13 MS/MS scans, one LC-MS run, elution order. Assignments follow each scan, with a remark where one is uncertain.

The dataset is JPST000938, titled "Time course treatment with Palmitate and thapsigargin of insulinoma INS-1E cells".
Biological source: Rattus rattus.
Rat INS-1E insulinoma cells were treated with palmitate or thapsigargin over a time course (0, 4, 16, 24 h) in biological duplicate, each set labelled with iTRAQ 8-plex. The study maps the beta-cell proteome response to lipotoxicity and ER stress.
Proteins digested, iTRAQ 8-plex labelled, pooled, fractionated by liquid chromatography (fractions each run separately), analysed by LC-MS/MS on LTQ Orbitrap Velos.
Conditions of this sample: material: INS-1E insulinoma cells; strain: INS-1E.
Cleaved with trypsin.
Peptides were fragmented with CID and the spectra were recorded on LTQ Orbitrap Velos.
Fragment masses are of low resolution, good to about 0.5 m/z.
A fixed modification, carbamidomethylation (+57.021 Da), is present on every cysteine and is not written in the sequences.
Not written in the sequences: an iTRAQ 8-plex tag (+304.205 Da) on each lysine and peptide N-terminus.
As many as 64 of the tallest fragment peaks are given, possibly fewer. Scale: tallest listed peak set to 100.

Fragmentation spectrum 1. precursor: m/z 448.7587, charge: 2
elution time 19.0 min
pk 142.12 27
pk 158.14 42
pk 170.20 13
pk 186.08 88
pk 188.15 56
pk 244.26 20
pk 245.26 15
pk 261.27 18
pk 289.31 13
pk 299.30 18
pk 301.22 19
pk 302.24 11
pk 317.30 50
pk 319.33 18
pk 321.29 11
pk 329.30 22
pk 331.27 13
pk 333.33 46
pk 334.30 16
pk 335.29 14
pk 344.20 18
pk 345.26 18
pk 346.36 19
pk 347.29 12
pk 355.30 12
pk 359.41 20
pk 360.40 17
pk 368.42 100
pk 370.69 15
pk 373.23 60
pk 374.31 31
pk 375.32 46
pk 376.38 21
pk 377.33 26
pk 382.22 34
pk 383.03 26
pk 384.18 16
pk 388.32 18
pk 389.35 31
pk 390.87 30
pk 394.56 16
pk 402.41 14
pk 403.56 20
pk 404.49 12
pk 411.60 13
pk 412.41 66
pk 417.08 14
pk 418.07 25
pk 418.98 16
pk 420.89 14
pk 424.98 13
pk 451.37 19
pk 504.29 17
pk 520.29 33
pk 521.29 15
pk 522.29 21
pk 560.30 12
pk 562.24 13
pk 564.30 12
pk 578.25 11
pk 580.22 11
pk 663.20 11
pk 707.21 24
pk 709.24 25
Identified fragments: no assignments
Best hit: none found

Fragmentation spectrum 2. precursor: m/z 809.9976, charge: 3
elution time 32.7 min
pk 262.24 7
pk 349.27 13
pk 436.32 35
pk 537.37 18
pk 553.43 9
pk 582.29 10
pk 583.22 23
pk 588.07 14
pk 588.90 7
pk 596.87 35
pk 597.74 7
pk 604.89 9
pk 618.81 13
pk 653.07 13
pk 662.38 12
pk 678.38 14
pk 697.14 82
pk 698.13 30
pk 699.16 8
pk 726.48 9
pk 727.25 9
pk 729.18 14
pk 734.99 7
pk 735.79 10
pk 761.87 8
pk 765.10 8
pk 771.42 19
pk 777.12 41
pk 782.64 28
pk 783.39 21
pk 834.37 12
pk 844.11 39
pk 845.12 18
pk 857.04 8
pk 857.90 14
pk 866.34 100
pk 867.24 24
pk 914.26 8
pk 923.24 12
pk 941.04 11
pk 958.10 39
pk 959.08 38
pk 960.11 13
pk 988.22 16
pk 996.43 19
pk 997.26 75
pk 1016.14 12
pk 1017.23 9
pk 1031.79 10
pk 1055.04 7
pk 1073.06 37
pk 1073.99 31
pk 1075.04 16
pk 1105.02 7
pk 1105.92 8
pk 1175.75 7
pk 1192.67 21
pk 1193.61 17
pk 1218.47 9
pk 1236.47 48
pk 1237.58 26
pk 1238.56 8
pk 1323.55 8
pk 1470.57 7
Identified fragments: no assignments
Best hit: unassigned

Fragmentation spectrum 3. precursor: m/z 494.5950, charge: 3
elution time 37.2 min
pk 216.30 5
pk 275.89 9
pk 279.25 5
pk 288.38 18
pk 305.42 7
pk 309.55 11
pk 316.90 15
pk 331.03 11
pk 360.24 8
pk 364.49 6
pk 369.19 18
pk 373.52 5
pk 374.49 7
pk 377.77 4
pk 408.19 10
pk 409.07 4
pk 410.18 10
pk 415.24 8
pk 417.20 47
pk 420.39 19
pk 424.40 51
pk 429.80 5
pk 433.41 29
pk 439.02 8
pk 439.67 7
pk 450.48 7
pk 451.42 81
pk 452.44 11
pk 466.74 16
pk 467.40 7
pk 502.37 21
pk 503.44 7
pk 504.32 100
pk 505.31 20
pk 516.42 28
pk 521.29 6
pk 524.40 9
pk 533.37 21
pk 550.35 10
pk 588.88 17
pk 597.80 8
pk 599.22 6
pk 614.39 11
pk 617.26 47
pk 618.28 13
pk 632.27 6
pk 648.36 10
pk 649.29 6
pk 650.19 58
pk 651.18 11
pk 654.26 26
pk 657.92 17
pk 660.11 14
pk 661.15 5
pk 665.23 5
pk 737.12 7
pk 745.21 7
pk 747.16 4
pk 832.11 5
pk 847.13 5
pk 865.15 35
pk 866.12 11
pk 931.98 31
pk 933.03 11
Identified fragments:
288.38: y2 +LR
417.20: y3 +E
504.32: y4 +S
617.26: y5 +L
309.55: y5^2+
373.52: y6^2+ +Q
420.39: b1 +D
521.29: b2 +T
650.19: b3 +E
737.12: b4 +S
865.15: b5 +Q
433.41: b5^2+
533.37: b7^2+ +LS
597.80: b8^2+ +E
654.26: b9^2+ +L
632.27: b3-H2O
424.40: b5-H2O^2+
524.40: b7-H2O^2+
588.88: b8-H2O^2+
505.31: y4 isotope
618.28: y5 isotope
651.18: b3 isotope
866.12: b5 isotope
Best hit: DTESQLSELR (near certain)

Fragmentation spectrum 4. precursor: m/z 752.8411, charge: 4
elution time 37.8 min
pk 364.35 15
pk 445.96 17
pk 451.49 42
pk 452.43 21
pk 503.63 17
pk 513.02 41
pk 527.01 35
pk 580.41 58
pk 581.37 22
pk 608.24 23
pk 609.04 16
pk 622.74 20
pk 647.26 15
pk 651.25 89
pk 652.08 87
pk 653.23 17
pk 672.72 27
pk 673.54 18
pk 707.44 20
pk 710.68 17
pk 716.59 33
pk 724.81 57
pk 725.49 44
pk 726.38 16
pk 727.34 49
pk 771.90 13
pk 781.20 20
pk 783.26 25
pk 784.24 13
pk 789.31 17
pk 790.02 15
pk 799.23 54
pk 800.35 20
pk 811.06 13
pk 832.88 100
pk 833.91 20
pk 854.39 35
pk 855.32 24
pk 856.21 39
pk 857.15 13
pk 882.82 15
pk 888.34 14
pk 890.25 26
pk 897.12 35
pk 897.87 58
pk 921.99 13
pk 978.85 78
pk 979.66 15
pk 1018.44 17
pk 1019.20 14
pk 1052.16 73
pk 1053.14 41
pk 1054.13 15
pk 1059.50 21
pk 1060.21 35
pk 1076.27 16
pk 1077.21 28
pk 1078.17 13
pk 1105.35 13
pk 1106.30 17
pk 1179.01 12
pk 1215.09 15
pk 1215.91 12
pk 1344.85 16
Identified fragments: no assignments
Best hit: unidentified

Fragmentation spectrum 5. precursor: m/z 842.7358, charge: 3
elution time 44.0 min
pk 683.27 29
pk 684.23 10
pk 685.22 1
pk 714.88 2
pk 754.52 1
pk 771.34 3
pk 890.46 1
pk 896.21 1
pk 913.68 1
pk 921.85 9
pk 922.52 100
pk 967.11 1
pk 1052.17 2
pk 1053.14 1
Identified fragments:
683.27: y6
922.52: b14^2+
771.34: b11-H2O^2+
684.23: y6 isotope
Best hit: EM[Oxidation]SADVVCM[Oxidation]SLANVPPGEQR (toss-up)

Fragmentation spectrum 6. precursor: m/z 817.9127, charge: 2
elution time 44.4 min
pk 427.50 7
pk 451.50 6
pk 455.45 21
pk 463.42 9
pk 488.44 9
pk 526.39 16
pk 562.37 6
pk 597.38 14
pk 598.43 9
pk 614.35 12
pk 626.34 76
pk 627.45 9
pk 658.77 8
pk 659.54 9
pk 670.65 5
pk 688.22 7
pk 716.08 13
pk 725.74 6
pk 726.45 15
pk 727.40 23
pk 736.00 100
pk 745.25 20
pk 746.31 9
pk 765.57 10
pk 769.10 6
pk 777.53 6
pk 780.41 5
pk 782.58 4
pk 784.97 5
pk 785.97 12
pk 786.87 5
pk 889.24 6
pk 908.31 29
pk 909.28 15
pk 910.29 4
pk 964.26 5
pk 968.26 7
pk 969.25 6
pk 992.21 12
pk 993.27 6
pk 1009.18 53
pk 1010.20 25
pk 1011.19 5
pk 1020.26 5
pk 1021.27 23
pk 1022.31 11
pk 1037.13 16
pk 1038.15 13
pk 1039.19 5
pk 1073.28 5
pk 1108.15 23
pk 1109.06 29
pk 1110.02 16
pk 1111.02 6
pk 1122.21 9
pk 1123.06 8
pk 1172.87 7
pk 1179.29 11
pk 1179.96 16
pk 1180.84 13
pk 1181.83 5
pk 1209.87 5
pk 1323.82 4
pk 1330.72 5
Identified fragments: no assignments
Best hit: none found

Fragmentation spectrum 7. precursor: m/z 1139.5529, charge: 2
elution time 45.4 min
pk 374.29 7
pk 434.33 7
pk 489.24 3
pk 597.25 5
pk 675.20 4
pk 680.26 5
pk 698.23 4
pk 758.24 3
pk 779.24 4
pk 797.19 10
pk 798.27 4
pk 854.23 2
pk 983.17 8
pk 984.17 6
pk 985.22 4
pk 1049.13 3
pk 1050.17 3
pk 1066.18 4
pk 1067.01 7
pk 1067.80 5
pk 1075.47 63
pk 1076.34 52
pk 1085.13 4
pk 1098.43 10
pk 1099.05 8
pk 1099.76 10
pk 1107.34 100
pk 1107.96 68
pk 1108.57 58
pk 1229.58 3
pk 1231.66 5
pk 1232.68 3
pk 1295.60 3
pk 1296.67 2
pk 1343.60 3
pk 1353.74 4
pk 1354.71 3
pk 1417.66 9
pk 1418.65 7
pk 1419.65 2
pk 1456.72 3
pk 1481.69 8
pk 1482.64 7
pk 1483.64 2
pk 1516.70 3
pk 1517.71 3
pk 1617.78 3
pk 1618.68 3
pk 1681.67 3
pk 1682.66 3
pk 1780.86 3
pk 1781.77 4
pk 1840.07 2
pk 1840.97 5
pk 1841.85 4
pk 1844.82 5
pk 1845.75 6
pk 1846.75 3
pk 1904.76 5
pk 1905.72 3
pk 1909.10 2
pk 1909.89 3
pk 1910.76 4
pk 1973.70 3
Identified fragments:
374.29: y3 +AQR
489.24: y4 +D
675.20: y6 +SV
1295.60: y11
1481.69: y13 +GE
1681.67: y15 +TV
1844.82: y16 +Y
434.33: b1 +E
597.25: b2 +Y
698.23: b3 +T
797.19: b4 +V
854.23: b5 +G
1229.58: b8 +EM[Oxidation]V
1343.60: b9 +N
1456.72: b10 +L
1904.76: b14
680.26: b3-H2O
779.24: b4-H2O
798.27: b4 isotope
1296.67: y11 isotope
1482.64: y13 isotope
1682.66: y15 isotope
1845.75: y16 isotope
1905.72: b14 isotope
Best hit: EYTVGEM[Oxidation]VNLM[Oxidation]SVDAQR (very likely)

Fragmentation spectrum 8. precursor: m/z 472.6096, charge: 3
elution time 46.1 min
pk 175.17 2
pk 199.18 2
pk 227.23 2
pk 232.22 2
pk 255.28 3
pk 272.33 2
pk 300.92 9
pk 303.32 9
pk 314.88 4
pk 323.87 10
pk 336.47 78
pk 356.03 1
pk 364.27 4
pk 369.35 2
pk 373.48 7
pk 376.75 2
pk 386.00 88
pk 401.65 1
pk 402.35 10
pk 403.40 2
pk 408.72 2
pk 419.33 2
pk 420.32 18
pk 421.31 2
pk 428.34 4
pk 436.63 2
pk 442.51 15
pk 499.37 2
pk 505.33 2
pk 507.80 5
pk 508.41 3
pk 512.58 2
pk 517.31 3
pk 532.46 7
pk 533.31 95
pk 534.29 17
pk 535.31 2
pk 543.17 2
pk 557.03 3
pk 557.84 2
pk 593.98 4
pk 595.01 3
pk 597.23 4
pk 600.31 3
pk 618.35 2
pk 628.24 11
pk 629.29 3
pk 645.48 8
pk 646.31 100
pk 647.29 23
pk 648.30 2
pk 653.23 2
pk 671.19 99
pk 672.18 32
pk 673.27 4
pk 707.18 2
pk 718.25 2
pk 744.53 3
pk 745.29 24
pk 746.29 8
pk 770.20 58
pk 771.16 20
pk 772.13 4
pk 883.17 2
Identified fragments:
671.19: y6
336.47: y6^2+
770.20: y7 +V
386.00: y7^2+
442.51: y8^2+ +L
533.31: b2 +EV
646.31: b3 +L
323.87: b3^2+
745.29: b4 +V
628.24: b3-H2O
534.29: b2 isotope
629.29: b3-H2O isotope
647.29: b3 isotope
672.18: y6 isotope
746.29: b4 isotope
771.16: y7 isotope
Best hit: EVLVPQSRSP (very likely)

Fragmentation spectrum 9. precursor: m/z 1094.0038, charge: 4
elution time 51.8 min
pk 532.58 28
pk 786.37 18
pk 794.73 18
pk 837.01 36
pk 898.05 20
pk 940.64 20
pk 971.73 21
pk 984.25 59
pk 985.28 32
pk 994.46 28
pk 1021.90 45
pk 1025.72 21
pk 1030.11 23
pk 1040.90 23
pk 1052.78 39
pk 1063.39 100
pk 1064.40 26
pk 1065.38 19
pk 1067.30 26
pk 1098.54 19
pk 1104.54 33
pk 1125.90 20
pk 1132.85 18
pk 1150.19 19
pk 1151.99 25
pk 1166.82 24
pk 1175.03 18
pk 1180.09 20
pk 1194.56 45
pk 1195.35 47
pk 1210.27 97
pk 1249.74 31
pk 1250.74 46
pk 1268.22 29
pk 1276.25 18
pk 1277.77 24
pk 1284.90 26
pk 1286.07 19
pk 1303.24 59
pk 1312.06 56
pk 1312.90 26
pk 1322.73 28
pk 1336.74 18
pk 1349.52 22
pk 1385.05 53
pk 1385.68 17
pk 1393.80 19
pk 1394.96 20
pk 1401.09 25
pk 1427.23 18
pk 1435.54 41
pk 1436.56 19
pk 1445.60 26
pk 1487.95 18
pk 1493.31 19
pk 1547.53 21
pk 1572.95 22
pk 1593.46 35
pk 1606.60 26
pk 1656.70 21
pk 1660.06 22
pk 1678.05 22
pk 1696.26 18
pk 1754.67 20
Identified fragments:
837.01: y7
1063.39: y9 +PE
1150.19: y10 +S
1194.56: y21^2+
1276.25: y22^2+ +Y
1312.06: y23^2+ +A
1572.95: y28^2+
984.25: b6
1021.90: b17^2+
985.28: b6 isotope
1064.40: y9 isotope
Best hit: LSGQM[Oxidation]FSTGSGNTYAYGVM[Oxidation]DSGYRQDLSPEEAYDLAR (very likely)

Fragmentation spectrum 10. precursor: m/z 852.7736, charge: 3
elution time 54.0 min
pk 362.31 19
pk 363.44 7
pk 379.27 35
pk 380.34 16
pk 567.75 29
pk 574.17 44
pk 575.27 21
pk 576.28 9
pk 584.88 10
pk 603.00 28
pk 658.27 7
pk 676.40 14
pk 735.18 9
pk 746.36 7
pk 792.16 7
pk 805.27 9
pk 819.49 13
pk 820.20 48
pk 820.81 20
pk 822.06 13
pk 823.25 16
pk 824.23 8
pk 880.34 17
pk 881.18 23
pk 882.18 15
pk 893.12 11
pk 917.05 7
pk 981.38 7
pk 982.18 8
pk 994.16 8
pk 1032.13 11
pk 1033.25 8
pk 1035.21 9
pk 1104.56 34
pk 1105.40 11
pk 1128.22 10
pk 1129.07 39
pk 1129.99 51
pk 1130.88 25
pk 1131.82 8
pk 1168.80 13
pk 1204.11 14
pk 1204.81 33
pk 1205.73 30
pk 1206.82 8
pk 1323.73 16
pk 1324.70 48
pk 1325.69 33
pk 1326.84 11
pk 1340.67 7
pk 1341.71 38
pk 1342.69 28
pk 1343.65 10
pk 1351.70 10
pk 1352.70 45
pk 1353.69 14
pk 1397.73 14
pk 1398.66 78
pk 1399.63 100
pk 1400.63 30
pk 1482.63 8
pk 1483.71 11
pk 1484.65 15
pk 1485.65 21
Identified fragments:
1204.81: y11
603.00: y11^2+
1351.70: y12 +F
676.40: y12^2+
1352.70: b10
1104.56: b18^2+
982.18: b16-H2O^2+
1353.69: b10 isotope
Best hit: ESDVLSQAAFPLTTSENISSR (very likely)

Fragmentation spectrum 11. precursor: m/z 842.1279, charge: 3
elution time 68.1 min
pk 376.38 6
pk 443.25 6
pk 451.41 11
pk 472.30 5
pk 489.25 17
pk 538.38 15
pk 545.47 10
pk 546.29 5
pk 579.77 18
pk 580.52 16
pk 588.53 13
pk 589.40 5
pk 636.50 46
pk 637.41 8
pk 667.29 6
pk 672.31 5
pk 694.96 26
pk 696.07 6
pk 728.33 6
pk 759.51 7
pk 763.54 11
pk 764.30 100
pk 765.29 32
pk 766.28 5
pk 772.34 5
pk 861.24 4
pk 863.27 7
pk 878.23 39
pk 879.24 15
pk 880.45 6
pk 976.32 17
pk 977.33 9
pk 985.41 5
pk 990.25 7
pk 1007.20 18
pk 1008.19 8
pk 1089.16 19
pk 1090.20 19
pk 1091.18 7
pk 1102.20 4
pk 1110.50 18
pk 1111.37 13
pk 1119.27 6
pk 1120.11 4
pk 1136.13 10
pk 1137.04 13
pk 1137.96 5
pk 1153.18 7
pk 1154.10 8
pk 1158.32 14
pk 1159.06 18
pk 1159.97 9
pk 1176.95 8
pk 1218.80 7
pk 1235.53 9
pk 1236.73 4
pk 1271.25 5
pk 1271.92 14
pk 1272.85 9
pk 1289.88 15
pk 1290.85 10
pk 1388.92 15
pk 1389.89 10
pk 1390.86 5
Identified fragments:
451.41: y1 +K
538.38: y2 +S
667.29: y3 +E
764.30: y4 +P
878.23: y5 +N
1235.53: y8 +VEE
376.38: b1 +A
489.25: b2 +I
588.53: b3 +V
863.27: b5 +DC
976.32: b6 +I
545.47: b7^2+ +I
1289.88: b9 +SI
1388.92: b10 +V
694.96: b10^2+
759.51: b11^2+ +E
579.77: b8-H2O^2+
636.50: b9-H2O^2+
589.40: b3 isotope
765.29: y4 isotope
879.24: y5 isotope
977.33: b6 isotope
1236.73: y8 isotope
1290.85: b9 isotope
1389.89: b10 isotope
Best hit: AIVDCIISIVEENPESK (near certain)

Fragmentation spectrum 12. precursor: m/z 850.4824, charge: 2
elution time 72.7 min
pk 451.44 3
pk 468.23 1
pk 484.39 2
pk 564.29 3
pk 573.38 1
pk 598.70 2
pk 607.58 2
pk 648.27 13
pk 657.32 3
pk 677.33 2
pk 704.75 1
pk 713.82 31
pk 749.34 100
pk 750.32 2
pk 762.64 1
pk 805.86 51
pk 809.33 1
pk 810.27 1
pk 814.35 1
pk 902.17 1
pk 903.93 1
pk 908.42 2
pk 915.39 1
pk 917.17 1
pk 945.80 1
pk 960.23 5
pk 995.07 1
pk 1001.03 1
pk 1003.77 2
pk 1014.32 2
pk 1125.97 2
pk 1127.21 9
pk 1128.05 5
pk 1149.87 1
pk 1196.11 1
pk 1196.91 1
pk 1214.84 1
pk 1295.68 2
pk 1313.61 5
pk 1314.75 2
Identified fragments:
1127.21: b7
1313.61: b9 +SV
1128.05: b7 isotope
1314.75: b9 isotope
Best hit: YFAQEAISVLALA (very likely)

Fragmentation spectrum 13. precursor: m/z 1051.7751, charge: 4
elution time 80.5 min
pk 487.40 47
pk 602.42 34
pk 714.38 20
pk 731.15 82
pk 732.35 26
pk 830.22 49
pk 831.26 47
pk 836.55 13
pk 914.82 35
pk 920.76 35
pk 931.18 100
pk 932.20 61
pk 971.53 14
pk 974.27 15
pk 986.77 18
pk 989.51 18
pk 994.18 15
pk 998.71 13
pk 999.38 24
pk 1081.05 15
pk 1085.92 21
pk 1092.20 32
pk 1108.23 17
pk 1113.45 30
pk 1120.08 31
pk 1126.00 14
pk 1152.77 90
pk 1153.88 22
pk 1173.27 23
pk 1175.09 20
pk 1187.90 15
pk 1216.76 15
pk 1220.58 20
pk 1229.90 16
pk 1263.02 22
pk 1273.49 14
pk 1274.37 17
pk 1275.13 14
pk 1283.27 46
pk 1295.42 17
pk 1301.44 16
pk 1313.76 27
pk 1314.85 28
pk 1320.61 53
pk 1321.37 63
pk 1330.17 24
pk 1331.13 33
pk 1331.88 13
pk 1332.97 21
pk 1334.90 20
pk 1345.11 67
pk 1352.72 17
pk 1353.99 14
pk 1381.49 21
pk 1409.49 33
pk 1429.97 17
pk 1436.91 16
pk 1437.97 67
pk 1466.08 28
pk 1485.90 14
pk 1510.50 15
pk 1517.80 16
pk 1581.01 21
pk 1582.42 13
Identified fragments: no assignments
Best hit: unidentified